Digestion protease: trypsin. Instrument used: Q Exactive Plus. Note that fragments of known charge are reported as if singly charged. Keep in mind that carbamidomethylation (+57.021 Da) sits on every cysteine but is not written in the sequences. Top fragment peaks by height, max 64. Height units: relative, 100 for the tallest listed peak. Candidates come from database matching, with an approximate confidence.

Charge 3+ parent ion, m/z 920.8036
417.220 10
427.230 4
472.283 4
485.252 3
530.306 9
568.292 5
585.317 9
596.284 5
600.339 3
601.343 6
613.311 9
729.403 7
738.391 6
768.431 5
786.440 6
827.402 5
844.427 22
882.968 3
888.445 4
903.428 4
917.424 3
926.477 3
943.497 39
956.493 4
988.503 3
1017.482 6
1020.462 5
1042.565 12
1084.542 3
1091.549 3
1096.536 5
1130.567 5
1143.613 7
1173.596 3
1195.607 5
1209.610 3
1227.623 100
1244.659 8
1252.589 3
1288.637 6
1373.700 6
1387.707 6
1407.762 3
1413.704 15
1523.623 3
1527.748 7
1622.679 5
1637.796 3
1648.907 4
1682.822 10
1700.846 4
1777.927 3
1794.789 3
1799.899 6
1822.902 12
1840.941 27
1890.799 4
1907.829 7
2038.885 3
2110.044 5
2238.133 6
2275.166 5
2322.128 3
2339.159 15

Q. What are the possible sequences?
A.
#1 LTSAVQSVTSQADVETTVVDQAIQNR [99%]

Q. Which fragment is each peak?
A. y3 = 417.22; y4 = 530.31; y5 = 601.34; y6 = 729.40; y7 = 844.43; y8 = 943.50; y9 = 1042.57; y10 = 1143.61; y11 = 1244.66; y12 = 1373.70; b5 = 472.28; b6 = 600.34; b8 = 786.44; b13 = 1288.64; b14 = 1387.71; y7-NH3 = 827.40; y8-NH3 = 926.48; y11-NH3 = 1227.62; b8-H2O = 768.43; b17-H2O = 1700.85; b18-H2O = 1799.90; int. AIQN = 427.23